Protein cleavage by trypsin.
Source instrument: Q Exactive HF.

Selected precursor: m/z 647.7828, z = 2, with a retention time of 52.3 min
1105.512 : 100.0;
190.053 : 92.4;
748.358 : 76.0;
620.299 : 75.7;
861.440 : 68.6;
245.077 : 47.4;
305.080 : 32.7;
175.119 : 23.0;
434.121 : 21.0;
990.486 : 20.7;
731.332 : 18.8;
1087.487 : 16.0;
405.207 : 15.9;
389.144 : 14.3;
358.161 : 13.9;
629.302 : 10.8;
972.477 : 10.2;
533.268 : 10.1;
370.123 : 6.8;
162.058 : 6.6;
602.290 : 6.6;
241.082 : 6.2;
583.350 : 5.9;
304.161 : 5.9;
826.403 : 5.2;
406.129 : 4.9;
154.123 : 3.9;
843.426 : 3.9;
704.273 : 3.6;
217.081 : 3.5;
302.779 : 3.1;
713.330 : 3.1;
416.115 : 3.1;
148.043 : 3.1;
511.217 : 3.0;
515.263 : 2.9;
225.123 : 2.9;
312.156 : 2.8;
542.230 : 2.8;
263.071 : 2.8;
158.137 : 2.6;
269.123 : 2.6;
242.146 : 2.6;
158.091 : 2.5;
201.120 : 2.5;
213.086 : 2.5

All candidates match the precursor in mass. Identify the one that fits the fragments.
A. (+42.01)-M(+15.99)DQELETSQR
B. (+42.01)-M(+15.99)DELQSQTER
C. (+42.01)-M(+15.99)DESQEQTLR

B ((+42.01)-M(+15.99)DELQSQTER). Matched b and y ion counts: 6 for A, 12 for B and 7 for C.

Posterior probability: 99%
Fragment annotation:
y9: 1105.512
b1: 190.053
y6: 748.358
y5: 620.299
y7: 861.440
int(DE): 245.077
b2: 305.080
y1: 175.119
b3: 434.121
y8: 990.486
y6-NH3: 731.332
y3: 405.207
int(DEL): 358.161
y8-H2O: 972.477
y4: 533.268
b3-CH4SO: 370.123
a1: 162.058
y5-H2O: 602.290
b2-CH4SO: 241.082
y2: 304.161
a3: 406.129
y7-H2O: 843.426
int(DE-CO): 217.081
b3-H2O: 416.115
y1-NH3: 158.091